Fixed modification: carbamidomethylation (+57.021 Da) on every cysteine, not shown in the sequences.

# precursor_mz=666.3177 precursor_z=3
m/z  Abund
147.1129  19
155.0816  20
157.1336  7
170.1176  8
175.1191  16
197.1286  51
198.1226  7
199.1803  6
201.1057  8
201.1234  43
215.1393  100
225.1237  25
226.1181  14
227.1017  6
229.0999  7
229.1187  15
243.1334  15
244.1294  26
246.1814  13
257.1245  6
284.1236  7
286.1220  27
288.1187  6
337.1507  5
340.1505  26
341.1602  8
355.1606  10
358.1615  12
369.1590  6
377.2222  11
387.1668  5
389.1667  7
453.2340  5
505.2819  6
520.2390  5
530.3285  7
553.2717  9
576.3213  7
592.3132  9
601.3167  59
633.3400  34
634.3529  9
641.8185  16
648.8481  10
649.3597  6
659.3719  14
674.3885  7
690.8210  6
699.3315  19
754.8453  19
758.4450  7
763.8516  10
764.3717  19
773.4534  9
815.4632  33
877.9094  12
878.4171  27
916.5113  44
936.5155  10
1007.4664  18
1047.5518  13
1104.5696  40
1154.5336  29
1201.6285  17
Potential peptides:
* EIDLEN[Deamidated]KFENMGAQMVK (secure, 99%)
PTMs: deamidation on N6; Elemental formula: C85H137N21O30S2; Mass error: +1.6 ppm; Intensity explained: 49%; Cleavages seen: 14 of 16; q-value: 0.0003; Species: Myxococcus xanthus; Stretches of unproven order: E1-I2, N10-M11
Fragment assignments:
y1	147.11
int. ID-CO	201.12
a2	215.14
b2-H2O	225.12
int. ID	229.12
b2	243.13
int. N[Deamidated]K	244.13
y2	246.18
int. GAQ	257.12
b3-H2O	340.15
b3	358.16
y3	377.22
b4-H2O	453.23
y4	505.28
int. EN[Deamidated]KF	520.24
y5	576.32
y6	633.34
y11^2	641.82
y12-NH3^2	690.82
y12^2	699.33
y13-H2O^2	754.85
y13^2	763.85
y15^2	877.91
y8	878.42
y9	1007.47
y10	1154.53

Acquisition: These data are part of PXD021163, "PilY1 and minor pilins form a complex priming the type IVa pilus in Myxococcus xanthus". The origin of the sample is Myxococcus xanthus DK 1622. Conditions of this sample: strain: DK1622 derivative. The digestion used trypsin. Instrument used: Q Exactive.